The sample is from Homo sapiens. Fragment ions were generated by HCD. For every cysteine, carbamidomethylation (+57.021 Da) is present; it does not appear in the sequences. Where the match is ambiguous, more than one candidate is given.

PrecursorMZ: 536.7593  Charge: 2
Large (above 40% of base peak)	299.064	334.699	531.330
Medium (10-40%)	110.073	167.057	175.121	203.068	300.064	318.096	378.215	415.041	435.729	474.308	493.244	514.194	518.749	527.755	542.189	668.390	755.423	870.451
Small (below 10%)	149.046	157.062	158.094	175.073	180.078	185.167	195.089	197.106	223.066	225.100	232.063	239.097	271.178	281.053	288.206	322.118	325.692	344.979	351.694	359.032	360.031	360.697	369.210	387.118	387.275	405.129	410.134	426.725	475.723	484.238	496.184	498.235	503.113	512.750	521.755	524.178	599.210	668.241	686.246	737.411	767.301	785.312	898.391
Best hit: SDDSHGSVLR [99%]
PTMs: none
Molecular formula: C42H69N15O18
Share of listed intensity explained: 71%
Bonds covered: 9 of 9
From protein: ATP-dependent (S)-NAD(P)H-hydrate dehydratase (NAXD, Q8IW45)
Protein positions: 224-233
Organism: Homo sapiens
Observed mass: 1071.504 Da
Annotation:
Imm-H: 110.073
y1-17: 158.094
a2: 175.073
y1: 175.121
int HG: 195.089
int SH-28: 197.106
b2: 203.068
int SH: 225.100
y2-17: 271.178
y2: 288.206
b3: 318.096
y6-18(2+): 325.692
y6(2+): 334.699
y7-18(2+): 369.210
y7(2+): 378.215
b4-18: 387.118
y3: 387.275
b4: 405.129
y8-18(2+): 426.725
y8(2+): 435.729
y4: 474.308
y9-18(2+): 484.238
y9(2+): 493.244
a5: 514.194
b5-18: 524.178
parent-18(2+): 527.755
y5: 531.330
b5: 542.189
b6: 599.210
y6: 668.390
b7: 686.246
y7-18: 737.411
y7: 755.423
b8-18: 767.301
b8: 785.312
y8: 870.451
b9: 898.391